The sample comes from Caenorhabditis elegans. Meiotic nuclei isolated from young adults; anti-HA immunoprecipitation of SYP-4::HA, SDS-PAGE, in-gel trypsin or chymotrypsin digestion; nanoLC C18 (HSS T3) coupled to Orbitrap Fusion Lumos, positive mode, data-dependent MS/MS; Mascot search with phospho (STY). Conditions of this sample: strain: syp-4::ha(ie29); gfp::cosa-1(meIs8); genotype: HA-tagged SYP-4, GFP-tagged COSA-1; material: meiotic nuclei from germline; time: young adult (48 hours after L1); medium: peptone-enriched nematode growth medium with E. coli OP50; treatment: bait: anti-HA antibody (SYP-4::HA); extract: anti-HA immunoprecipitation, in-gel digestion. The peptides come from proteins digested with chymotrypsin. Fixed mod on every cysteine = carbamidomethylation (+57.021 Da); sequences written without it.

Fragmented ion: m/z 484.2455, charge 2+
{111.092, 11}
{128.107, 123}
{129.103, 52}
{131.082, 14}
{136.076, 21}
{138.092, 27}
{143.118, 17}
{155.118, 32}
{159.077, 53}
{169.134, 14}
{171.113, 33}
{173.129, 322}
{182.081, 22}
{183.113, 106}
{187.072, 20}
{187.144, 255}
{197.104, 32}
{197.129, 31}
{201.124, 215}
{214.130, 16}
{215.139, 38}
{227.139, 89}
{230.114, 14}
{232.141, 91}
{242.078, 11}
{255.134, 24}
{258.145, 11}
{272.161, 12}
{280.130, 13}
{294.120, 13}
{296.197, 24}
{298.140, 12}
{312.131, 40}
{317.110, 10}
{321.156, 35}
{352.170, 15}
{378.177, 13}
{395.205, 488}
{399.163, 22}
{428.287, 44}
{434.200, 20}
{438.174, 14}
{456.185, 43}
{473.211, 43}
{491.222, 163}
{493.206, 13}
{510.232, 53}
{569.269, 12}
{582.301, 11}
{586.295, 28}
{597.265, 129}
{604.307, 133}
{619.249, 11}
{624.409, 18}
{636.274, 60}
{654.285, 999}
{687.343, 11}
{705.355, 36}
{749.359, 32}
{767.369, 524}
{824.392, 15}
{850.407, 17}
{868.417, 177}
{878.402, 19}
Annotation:
182.081	y_1
395.205	y_3
510.232	y_4
597.265	y_5
654.285	y_6
767.369	y_7
868.417	y_8
201.124	b_2
321.156	y_2-NH3
378.177	y_3-NH3
493.206	y_4-NH3
636.274	y_6-H2O
749.359	y_7-H2O
850.407	y_8-H2O
183.113	b_2-H2O
296.197	b_3-H2O
173.129	a_2
143.118	int. IG-CO
171.113	int. IG
187.144	int. TI-CO
197.129	int. TI-H2O
214.130	int. GR
215.139	int. TI
258.145	int. IGS
272.161	int. TIG
317.110	int. GSDG
136.076	imm Y
Best candidate: VTIGSDGRY
Probability correct: 0.99
Mods: none
Cleavages seen: 7 of 8
From protein: mRNA export factor rae-1 (rae-1, Q93454)
Protein positions: 294-302
Protein's organism: Caenorhabditis elegans
Neutral mass: 966.476 Da
Stretches of unproven order: G7-R8